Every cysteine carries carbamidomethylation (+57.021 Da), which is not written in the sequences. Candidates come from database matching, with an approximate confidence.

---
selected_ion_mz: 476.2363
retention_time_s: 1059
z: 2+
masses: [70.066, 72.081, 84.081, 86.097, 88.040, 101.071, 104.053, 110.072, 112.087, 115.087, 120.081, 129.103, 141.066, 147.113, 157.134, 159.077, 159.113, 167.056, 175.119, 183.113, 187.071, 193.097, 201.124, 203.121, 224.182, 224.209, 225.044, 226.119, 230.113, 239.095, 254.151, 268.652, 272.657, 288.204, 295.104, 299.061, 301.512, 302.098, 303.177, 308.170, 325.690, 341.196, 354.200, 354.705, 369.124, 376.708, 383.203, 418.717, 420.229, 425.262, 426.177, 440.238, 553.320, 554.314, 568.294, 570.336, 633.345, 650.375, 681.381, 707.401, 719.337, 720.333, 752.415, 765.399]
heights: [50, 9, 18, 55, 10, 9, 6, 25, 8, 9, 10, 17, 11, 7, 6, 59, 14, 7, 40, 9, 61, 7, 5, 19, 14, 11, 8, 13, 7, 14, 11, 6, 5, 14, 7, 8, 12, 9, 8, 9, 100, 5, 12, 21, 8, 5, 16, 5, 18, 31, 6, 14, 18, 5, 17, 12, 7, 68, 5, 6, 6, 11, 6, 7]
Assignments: y1 (175.119), y2 (288.204), y3 (425.262), y4 (553.320), y5 (650.375), y5^2 (325.690), y6 (765.399), y6^2 (383.203), y7^2 (418.717), b2 (187.071), b3 (302.098), y4-NH3^2 (268.652), y5-NH3 (633.345), a1 (88.040), a2 (159.077), internal PQ (226.119), immonium P (70.066), immonium L/I (86.097), immonium Q (101.071), immonium H (110.072), immonium R-NH3 (112.087)
Peptide call: DADPQHLR [0.99]
Modifications: none; Chemical formula: C39H62N14O14; Mass error: +1.1 ppm; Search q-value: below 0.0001; Measured neutral mass: 950.458 Da; Residues whose order the peaks leave open: none
Further peaks fit a co-eluting peptide: SLAAGIHGAR, 2+, precursor 476.77. Ions: b2 (201.124), y3 (303.177), y4 (440.238), y7 (681.381), y8 (752.415)

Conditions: The sample was sourced from Streptomyces peucetius subsp. caesius. Digestion of the proteins employed trypsin. Acquisition details: instrument Q Exactive HF, fragmentation HCD.